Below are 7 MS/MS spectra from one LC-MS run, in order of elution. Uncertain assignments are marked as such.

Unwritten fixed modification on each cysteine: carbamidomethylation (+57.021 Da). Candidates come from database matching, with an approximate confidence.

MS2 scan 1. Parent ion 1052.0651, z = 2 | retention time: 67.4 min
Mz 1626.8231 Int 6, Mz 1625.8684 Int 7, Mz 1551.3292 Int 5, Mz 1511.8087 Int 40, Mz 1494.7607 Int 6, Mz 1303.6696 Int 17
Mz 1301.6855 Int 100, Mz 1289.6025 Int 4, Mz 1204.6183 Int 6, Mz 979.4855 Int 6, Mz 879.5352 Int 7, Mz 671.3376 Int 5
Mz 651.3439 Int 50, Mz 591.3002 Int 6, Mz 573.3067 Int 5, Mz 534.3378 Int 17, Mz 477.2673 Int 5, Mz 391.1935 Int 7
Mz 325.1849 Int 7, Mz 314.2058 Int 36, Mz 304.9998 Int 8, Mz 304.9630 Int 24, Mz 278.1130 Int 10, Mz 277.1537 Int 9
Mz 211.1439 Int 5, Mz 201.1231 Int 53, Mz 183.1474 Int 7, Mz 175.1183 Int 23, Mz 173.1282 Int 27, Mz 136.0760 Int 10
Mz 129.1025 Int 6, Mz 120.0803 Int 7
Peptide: TVLYNPLPPKNESDVFLR as its M+1 isotope
Estimated confidence: 0.99
Matched intensity: 83%
Ions assigned: imm F at 120.0803 | imm Y at 136.0760 | a2 at 173.1282 | y1 at 175.1183 | internal-PL-CO at 183.1474 | b2 at 201.1231 | internal-PL at 211.1439 | internal-LY at 277.1537 | internal-YN at 278.1130 | b3 at 314.2058 | internal-NPL at 325.1849 | internal-LYN at 391.1935 | b4 at 477.2673 | y4 at 534.3378 | b5-H2O at 573.3067 | y11++ at 651.3439 | b6-NH3 at 671.3376 | y8 at 979.4855 | y10 at 1204.6183 | y11 at 1301.6855 | y13 at 1511.8087 | y14 at 1625.8684

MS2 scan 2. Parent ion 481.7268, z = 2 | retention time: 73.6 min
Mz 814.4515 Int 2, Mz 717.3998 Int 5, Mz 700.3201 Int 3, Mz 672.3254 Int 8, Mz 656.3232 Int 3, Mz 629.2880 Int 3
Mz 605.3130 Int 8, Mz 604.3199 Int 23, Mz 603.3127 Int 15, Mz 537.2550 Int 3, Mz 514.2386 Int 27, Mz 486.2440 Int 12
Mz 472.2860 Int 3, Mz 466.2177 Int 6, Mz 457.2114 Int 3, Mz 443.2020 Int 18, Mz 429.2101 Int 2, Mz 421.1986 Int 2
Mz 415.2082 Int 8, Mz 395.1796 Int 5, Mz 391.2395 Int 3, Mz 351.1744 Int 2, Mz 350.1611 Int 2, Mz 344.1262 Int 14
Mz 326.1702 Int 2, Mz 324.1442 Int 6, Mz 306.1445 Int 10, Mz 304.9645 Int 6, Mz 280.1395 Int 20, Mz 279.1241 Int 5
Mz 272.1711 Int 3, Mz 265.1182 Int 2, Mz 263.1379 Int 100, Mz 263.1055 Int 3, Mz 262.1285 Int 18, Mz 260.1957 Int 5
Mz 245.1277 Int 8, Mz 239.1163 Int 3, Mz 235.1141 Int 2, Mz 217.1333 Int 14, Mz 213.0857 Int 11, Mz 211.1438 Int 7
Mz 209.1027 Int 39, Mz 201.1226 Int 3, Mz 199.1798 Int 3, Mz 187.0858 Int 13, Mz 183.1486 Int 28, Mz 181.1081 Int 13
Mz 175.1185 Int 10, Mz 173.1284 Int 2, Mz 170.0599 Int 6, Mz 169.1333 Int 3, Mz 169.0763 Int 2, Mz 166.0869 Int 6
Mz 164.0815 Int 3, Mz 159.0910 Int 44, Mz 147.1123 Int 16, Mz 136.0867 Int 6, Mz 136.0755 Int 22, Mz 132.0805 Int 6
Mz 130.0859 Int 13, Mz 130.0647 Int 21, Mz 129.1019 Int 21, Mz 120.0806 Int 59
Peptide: HAAYAWPF
Estimated confidence: 0.98
Matched intensity: 56%
Ions assigned: imm F at 120.0806 | imm Y at 136.0755 | imm W at 159.0910 | y1 at 166.0869 | a2 at 181.1081 | b2 at 209.1027 | y2-H2O at 245.1277 | b3-H2O at 262.1285 | y2 at 263.1379 | b3 at 280.1395 | internal-AAY at 306.1445 | a4 at 415.2082 | b4 at 443.2020 | a5 at 486.2440 | b5 at 514.2386 | a6 at 672.3254 | b6 at 700.3201

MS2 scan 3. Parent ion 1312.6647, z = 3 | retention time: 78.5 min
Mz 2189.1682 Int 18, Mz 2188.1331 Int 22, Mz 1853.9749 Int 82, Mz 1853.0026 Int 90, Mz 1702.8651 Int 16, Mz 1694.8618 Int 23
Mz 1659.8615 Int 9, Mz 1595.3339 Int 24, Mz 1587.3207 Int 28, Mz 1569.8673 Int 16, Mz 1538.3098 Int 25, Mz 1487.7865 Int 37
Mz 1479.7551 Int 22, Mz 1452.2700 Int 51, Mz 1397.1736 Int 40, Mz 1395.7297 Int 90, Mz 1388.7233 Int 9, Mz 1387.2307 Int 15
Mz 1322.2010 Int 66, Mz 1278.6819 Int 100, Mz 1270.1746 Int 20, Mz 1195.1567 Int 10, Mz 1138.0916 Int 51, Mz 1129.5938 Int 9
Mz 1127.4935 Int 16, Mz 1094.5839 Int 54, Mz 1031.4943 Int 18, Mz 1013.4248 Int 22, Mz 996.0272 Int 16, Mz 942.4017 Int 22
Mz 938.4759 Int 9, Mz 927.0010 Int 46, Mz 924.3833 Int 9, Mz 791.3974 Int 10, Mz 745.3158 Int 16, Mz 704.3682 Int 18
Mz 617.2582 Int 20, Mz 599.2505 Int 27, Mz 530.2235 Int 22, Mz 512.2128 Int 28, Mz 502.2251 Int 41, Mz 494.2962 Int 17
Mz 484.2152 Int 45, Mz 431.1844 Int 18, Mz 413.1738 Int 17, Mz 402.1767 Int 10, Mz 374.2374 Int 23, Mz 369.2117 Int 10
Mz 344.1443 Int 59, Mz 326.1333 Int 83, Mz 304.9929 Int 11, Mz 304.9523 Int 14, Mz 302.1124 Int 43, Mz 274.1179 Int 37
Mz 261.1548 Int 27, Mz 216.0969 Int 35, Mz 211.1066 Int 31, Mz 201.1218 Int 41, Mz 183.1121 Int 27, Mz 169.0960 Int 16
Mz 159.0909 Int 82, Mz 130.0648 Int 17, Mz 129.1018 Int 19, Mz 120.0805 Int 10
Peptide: EVDWSQNTAIFSPAISPTHPGEGLVLRPLCTADLNK as its M+2 isotope
Estimated confidence: 0.90
Matched intensity: 76%
Ions assigned: imm F at 120.0805 | y1-H2O at 129.1018 | imm W at 159.0909 | internal-PA at 169.0960 | a2 at 201.1218 | b2-H2O at 211.1066 | internal-SQ at 216.0969 | y2 at 261.1548 | internal-WS at 274.1179 | internal-DW at 302.1124 | b3-H2O at 326.1333 | b3 at 344.1443 | internal-SPAI at 369.2117 | y3 at 374.2374 | internal-WSQ at 402.1767 | internal-SQNT at 431.1844 | a4 at 502.2251 | b4-H2O at 512.2128 | b4 at 530.2235 | b5-H2O at 599.2505 | b5 at 617.2582 | b6 at 745.3158 | y17++ at 927.0010 | b8-H2O at 942.4017 | b9-H2O at 1013.4248 | y20++ at 1094.5839 | b10-NH3 at 1127.4935 | y21-NH3++ at 1129.5938 | y21++ at 1138.0916 | y24-NH3++ at 1270.1746 | y24++ at 1278.6819 | y25++ at 1322.2010 | y26-NH3++ at 1387.2307 | y26++ at 1395.7297 | y27++ at 1452.2700 | y28++ at 1487.7865 | y29++ at 1538.3098 | y14 at 1569.8673 | y30++ at 1595.3339 | y32++ at 1702.8651 | y17 at 1853.0026 | y20 at 2188.1331

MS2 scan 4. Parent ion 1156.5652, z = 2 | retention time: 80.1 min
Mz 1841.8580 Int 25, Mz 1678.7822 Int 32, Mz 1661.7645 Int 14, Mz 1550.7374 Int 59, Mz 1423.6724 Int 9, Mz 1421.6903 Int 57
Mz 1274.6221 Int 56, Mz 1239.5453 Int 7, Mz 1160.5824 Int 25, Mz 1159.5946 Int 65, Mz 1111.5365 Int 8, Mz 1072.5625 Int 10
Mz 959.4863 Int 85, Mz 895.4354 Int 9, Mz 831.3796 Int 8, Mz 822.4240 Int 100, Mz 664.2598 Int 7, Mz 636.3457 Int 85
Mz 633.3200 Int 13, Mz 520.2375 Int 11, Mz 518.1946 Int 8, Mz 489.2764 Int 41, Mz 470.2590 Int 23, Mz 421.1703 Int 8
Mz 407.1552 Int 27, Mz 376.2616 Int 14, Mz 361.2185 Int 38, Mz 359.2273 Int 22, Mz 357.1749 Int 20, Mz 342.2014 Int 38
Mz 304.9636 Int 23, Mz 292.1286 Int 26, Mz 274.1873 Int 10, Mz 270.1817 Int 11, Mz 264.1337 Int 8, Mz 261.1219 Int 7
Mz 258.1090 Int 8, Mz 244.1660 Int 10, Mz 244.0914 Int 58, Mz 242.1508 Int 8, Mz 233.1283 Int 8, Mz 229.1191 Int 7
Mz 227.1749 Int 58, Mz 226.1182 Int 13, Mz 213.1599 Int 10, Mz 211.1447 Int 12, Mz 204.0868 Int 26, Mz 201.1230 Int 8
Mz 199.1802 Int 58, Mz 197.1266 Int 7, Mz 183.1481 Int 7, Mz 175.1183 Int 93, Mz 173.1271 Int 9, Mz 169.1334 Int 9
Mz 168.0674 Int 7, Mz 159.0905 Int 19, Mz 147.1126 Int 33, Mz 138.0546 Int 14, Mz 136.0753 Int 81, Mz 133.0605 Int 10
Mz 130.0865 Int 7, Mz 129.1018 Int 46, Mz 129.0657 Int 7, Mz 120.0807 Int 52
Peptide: LLDQYQEFDSLHWFQSVR as its M+1 isotope
Estimated confidence: 0.90
Matched intensity: 78%
Ions assigned: imm F at 120.0807 | imm Y at 136.0753 | imm W at 159.0905 | internal-SL-CO at 173.1271 | y1 at 175.1183 | a2 at 199.1802 | internal-SL at 201.1230 | b2 at 227.1749 | internal-LD at 229.1191 | internal-DQ at 244.0914 | internal-QE at 258.1090 | internal-QY-CO at 264.1337 | y2 at 274.1873 | internal-QY at 292.1286 | b3 at 342.2014 | internal-LDQ at 357.1749 | y3 at 361.2185 | internal-DQY at 407.1552 | internal-YQE at 421.1703 | b4 at 470.2590 | y4 at 489.2764 | internal-LDQY at 520.2375 | b5 at 633.3200 | y5 at 636.3457 | y6 at 822.4240 | y13-NH3++ at 831.3796 | y7 at 959.4863 | y8 at 1072.5625 | y9 at 1159.5946 | b10 at 1239.5453 | y10 at 1274.6221 | y11 at 1421.6903 | y12 at 1550.7374 | y13-NH3 at 1661.7645 | y13 at 1678.7822 | y14 at 1841.8580

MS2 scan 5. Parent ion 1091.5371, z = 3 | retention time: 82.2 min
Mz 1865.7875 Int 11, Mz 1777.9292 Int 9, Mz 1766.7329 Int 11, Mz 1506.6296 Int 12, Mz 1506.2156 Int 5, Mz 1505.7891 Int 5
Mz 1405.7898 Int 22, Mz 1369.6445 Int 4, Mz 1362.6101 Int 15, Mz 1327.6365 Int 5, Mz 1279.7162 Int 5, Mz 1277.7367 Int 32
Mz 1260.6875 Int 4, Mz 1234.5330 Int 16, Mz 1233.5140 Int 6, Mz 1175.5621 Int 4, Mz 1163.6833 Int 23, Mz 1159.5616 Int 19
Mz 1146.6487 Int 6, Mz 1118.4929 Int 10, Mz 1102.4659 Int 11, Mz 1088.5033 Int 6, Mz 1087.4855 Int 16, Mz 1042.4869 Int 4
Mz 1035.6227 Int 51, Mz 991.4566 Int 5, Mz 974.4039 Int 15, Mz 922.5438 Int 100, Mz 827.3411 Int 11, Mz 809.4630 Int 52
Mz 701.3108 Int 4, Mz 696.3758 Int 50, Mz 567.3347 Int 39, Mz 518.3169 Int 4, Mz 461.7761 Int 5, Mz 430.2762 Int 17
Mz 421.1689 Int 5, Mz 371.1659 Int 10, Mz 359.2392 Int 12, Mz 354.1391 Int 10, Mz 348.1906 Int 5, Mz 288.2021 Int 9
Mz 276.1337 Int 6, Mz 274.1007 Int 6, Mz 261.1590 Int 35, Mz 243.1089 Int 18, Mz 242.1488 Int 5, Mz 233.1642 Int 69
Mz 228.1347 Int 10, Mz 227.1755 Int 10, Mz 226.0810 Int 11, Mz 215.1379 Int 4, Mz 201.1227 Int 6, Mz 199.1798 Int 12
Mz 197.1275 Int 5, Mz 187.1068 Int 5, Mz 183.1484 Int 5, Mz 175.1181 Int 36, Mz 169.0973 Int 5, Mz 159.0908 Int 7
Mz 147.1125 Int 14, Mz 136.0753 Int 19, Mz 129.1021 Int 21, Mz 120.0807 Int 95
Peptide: FLSDAN(deam)GMHLFQMGTDVQNQILLEHAALR as its M+2 isotope
Estimated confidence: 0.90
Matched intensity: 76%
Ions assigned: imm F at 120.0807 | y1 at 175.1181 | internal-IL-CO at 199.1798 | internal-LS at 201.1227 | internal-IL at 227.1755 | internal-VQ at 228.1347 | a2 at 233.1642 | internal-QI at 242.1488 | internal-QN at 243.1089 | b2 at 261.1590 | internal-SDA at 274.1007 | internal-FQ at 276.1337 | y2 at 288.2021 | b3 at 348.1906 | y3 at 359.2392 | internal-QNQ at 371.1659 | y4 at 430.2762 | y8++ at 461.7761 | y9++ at 518.3169 | y5 at 567.3347 | y6 at 696.3758 | y7 at 809.4630 | y8 at 922.5438 | b9 at 974.4039 | y9 at 1035.6227 | b10 at 1087.4855 | b20++ at 1118.4929 | y10-NH3 at 1146.6487 | y10 at 1163.6833 | y11 at 1277.7367 | b12 at 1362.6101 | y12 at 1405.7898 | b16 at 1766.7329

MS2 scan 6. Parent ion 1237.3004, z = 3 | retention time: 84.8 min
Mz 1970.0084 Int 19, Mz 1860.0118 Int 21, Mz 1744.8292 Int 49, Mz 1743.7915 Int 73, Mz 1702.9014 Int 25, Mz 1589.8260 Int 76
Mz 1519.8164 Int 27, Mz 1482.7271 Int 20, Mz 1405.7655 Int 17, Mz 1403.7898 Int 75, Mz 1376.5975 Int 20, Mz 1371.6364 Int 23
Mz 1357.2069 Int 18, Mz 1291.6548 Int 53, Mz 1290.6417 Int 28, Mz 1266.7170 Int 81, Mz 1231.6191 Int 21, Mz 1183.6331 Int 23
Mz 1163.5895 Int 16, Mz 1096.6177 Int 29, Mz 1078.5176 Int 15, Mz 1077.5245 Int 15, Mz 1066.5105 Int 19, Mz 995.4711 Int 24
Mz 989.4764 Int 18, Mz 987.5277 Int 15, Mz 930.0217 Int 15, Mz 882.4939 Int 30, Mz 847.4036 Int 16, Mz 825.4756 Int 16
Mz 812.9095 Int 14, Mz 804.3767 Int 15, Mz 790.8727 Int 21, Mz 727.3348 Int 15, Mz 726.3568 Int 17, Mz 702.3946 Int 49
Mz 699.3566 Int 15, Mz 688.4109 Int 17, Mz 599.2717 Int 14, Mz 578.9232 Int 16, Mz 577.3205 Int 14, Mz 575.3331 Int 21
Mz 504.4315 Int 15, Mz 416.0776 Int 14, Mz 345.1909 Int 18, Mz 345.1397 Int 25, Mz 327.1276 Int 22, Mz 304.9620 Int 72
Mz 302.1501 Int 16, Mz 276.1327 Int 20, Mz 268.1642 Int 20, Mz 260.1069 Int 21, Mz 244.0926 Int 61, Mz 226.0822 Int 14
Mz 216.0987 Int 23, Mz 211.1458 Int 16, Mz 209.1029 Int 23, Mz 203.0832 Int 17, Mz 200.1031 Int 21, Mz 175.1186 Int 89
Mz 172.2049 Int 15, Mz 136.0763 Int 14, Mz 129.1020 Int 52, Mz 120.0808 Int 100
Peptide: NETLDATHLAEFHQIEGVIADHGLTLGHLMGVLR as its M+2 isotope
Estimated confidence: 0.90
Matched intensity: 44%
Ions assigned: imm F at 120.0808 | y1 at 175.1186 | a2 at 216.0987 | b2-H2O at 226.0822 | b2 at 244.0926 | internal-LMG at 302.1501 | b3-H2O at 327.1276 | b3 at 345.1397 | y5 at 575.3331 | y6 at 688.4109 | y13++ at 702.3946 | b7-H2O at 727.3348 | b14++ at 804.3767 | y7 at 825.4756 | y8 at 882.4939 | y18++ at 930.0217 | b9 at 995.4711 | b10 at 1066.5105 | y10 at 1096.6177 | y22++ at 1183.6331 | y12 at 1266.7170 | y25++ at 1357.2069 | y13 at 1403.7898

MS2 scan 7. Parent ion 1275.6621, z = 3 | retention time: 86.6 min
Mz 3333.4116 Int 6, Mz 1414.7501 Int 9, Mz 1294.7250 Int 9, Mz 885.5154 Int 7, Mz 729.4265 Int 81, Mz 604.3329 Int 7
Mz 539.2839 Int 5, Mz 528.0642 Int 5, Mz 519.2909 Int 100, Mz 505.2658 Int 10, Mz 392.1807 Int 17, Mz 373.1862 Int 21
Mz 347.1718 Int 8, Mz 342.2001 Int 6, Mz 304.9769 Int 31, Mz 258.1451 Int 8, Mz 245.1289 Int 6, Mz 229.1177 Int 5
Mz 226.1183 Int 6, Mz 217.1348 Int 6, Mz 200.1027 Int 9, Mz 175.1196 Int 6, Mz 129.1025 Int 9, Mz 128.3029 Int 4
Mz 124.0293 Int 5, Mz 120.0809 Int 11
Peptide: YDLLVTPQQGNSEPVVQDLAQLVEEATGVPLPFQK as its M+2 isotope
Estimated confidence: 0.60
Ions assigned: imm F at 120.0809 | y1-H2O at 129.1025 | internal-AQ at 200.1027 | internal-PF-CO at 217.1348 | internal-PQ at 226.1183 | internal-DL at 229.1177 | internal-PF at 245.1289 | y2-NH3 at 258.1451 | internal-DLL at 342.2001 | internal-PFQ at 373.1862 | b3 at 392.1807 | b4 at 505.2658 | y4 at 519.2909 | internal-PVVQD at 539.2839 | b5 at 604.3329 | y6 at 729.4265 | y8 at 885.5154 | y13 at 1414.7501

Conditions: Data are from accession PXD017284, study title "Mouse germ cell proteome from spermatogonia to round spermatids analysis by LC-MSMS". Organism(s): Mus musculus. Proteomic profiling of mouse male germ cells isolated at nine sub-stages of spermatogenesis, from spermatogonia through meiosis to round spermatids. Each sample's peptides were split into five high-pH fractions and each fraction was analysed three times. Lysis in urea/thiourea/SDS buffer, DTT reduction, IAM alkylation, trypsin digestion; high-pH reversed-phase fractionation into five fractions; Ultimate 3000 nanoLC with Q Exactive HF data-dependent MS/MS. Experimental condition: material: male germ cells; fraction: fraction 4. Enzyme: trypsin. Instrument used: Q Exactive HF. Fragmentation used: HCD.